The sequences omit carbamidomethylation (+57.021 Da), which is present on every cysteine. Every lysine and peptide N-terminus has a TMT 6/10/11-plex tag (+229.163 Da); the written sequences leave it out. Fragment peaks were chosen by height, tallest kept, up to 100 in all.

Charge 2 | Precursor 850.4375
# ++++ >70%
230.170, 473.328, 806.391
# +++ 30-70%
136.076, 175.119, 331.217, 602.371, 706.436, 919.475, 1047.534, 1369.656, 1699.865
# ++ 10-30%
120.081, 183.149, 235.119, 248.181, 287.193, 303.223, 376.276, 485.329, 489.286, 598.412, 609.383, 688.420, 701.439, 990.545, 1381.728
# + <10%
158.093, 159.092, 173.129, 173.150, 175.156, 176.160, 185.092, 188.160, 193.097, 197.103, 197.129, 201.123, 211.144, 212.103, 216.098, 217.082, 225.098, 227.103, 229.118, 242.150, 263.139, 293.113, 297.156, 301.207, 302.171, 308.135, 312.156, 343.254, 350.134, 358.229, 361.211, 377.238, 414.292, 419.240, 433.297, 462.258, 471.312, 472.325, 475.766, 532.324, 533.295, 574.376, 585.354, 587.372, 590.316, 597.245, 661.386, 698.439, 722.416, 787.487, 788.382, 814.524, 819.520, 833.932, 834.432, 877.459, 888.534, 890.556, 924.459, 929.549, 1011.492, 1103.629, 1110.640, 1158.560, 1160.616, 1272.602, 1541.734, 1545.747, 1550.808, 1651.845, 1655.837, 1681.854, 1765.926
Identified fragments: imm F (120.081), y_1-NH3 (158.093), y_1 (175.119), intact tag (230.170), internal-STL (302.171), a_1 (303.223), b_1 (331.217), y_4 (597.245), y_6-NH3 (806.391), b_6 (877.459), y_7 (924.459), b_7 (990.545), y_8 (1011.492), b_8 (1103.629), y_9 (1158.560), y_10 (1272.602), y_11 (1369.656), precursor (1699.865)
Rank 1: TPNFSTLIFCDR (confidence 99%)
Modifications: only the fixed ones; Elemental formula: C73[13C]4H119N18[15N]O22S; Precursor error: +0.1 ppm; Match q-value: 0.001

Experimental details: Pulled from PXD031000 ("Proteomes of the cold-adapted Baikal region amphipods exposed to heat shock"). Conditions of this sample: organism: Eulimnogammarus verrucosus; material: whole body; mixed conditions: heat shock (24.6 °C, 24 h), control 6 °C before and after exposition, pooled reference. Proteins were proteolysed with trypsin. Instrument used: Q Exactive. These are deconvoluted peaks, so an ion of higher charge, the precursor included, can appear at its 1+ m/z.